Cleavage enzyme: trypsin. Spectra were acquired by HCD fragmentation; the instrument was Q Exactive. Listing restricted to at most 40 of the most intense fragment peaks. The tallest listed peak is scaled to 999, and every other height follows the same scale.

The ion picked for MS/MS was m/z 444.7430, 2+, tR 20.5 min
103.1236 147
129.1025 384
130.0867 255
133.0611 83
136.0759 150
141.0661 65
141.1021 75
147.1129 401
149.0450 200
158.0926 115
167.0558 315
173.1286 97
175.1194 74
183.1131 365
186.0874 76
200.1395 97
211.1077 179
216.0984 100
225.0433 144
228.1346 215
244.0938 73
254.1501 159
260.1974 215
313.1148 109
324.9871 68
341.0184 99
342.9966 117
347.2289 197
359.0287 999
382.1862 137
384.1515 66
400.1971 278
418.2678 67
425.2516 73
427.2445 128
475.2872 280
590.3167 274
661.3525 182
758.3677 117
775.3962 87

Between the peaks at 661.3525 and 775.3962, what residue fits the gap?
The spacing of 114.0437 matches asparagine (N), whose residue mass is 114.0429.

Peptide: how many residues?
9 residues.

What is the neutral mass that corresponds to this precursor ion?
Applying (m/z − 1.00728) × 2 yields 887.471 Da.

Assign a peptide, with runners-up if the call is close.
LNAN[Deamidated]GASLK
Confidence in the match: 0.98

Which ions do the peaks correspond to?
129.1025 [y1-H2O] | 130.0867 [y1-NH3] | 147.1129 [y1] | 200.1395 [a2] | 211.1077 [b2-NH3] | 216.0984 [internal-GAS] | 228.1346 [b2] | 244.0938 [internal-AN[Deamidated]G] | 260.1974 [y2] | 347.2289 [y3] | 418.2678 [y4] | 475.2872 [y5] | 590.3167 [y6] | 661.3525 [y7] | 758.3677 [y8-NH3] | 775.3962 [y8]